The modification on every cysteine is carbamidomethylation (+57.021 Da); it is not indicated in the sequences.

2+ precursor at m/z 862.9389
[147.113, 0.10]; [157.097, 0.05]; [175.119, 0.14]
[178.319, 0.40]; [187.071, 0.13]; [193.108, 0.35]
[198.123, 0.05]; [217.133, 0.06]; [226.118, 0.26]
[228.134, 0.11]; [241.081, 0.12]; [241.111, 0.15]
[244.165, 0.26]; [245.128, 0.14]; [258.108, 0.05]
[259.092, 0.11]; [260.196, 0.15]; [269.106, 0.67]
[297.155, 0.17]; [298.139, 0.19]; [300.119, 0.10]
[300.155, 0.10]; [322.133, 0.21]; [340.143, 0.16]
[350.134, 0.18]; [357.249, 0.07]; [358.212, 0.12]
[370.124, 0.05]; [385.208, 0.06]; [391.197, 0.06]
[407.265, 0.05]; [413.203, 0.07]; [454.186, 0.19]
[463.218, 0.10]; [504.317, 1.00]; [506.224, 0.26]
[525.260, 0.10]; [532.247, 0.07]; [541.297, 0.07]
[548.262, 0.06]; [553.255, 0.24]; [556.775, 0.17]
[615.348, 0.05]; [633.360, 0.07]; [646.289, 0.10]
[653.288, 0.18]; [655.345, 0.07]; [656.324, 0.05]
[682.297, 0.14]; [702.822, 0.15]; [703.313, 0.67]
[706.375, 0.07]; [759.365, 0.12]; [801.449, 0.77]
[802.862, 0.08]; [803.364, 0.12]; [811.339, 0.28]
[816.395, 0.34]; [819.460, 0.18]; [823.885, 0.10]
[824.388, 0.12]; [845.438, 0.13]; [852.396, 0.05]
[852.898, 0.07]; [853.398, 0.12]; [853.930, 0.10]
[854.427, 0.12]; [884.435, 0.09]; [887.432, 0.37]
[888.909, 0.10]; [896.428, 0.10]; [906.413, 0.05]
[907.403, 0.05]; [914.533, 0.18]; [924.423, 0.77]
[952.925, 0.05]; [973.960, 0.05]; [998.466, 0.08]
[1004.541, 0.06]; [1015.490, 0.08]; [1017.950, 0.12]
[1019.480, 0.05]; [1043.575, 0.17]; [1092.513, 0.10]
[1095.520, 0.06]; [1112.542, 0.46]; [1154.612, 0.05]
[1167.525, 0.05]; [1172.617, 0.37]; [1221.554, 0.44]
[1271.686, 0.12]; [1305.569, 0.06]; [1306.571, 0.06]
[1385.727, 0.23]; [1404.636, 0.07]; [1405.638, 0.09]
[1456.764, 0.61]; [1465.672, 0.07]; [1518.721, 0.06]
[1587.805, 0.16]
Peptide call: HMANVEELPAEPFLK - firm, 99%
Calculated mass: 1723.8603 Da
Precursor error: +1.7 ppm
Intensity explained: 53%
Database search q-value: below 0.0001
Neutral mass: 1723.863 Da
Residues the ladder does not order: P9-A10
What each peak is: y1 at 147.113; y2 at 260.196; y3 at 407.265; y4 at 504.317; y5 at 633.360; y7 at 801.449; y8 at 914.533; y9 at 1043.575; y10 at 1172.617; y11 at 1271.686; y12 at 1385.727; y13 at 1456.764; y14 at 1587.805; b2 at 269.106; b3 at 340.143; b4 at 454.186; b5 at 553.255; b6 at 682.297; b7 at 811.339; b8 at 924.423; b10 at 1092.513; b11 at 1221.554; b13 at 1465.672; y5-H2O at 615.348; y10-H2O at 1154.612; b3-H2O at 322.133; b8-H2O at 906.413; b8-NH3 at 907.403; a2 at 241.111; a5 at 525.260; a8 at 896.428; precursor-H2O²⁺ at 853.930; precursor-NH3²⁺ at 854.427; internal PF-CO at 217.133; internal EE-H2O at 241.081; internal PF at 245.128; internal EE at 259.092; internal PAE at 298.139; internal PFL at 358.212; internal PAEPFL at 655.345
Likely also present: DAIPSDLKPHDENGDVIEEEEPQALGNNQDR/4 at m/z 861.90, with y1 at 175.119; b2 at 187.071; b3 at 300.155; y4 at 532.247; y5 at 646.289; y6 at 703.313; y7 at 816.395; y8 at 887.432; y9 at 1015.490; y10 at 1112.542

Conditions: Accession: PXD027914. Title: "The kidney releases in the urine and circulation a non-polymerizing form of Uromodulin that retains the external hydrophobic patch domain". Sample conditions: organism: Homo sapiens; method: Orbitrap Fusion Lumos, trypsin digest, EThcD. The proteins had been digested by trypsin. Fragmented by HCD.